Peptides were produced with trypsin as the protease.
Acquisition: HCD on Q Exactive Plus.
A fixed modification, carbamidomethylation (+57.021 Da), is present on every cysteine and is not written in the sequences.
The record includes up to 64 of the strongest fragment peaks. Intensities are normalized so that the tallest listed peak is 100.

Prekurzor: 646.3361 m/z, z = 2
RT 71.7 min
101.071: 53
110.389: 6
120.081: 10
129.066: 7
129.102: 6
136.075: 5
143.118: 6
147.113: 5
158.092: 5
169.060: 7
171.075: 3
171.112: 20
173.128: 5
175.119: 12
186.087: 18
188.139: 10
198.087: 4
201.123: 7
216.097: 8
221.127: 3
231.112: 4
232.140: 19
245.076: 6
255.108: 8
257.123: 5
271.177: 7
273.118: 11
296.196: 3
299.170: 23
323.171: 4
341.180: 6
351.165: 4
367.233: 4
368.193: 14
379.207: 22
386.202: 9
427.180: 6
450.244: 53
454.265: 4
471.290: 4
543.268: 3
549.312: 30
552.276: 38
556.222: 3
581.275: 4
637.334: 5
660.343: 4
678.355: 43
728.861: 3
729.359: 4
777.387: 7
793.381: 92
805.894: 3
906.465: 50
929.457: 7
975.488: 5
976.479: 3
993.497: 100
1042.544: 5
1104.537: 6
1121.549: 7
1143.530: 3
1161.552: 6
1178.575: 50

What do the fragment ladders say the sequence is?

The precursor at m/z 646.3361, charge 2+, has a neutral mass of 1290.658 Da.

We read the y series from the C-terminus, starting from water plus a proton (19.018):
y1 175.119: +156.101 = R
y2 232.140: +57.021 = G
y3 379.207: +147.067 = F
y4 450.244: +71.037 = A
y5 549.312: +99.068 = V
y6 678.355: +129.043 = E
y7 793.381: +115.026 = D
y8 906.465: +113.084 = L/I
y9 993.497: +87.032 = S
y10 1121.549: +128.052 = Q
y11 1178.575: +57.026 = G
What is left from the last y ion to MH+: 113.09 = L/I

The b series is read from the N-terminus and starts from a proton (1.007):
b2 171.112: +170.105 = possibly A + V, or G + L/I (order not shown)
b3 299.170: +128.058 = Q
b4 386.202: +87.032 = S

Match = IGQSLDEVAFGR, mass (calc.) = 1290.657 Da. Caveat: nothing in these steps tells L from I.

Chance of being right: 0.99
Marked peaks:
  175.119 y1
  232.140 y2
  379.207 y3
  450.244 y4
  549.312 y5
  678.355 y6
  793.381 y7
  906.465 y8
  993.497 y9
  1121.549 y10
  1178.575 y11
  171.112 b2
  299.170 b3
  386.202 b4
  158.092 y1-NH3
  660.343 y6-H2O
  975.488 y9-H2O
  976.479 y9-NH3
  1104.537 y10-NH3
  552.276 y10-H2O^2
  1161.552 y11-NH3
  581.275 y11-NH3^2
  368.193 b4-H2O
  143.118 a2
  271.177 a3
  637.334 parent-H2O^2
  173.128 int. SL-CO
  186.087 int. GQ
  198.087 int. QS-H2O
  201.123 int. SL
  216.097 int. QS
  245.076 int. DE
  255.108 int. GQS-H2O
  273.118 int. GQS
  101.071 imm(Q)
  120.081 imm(F)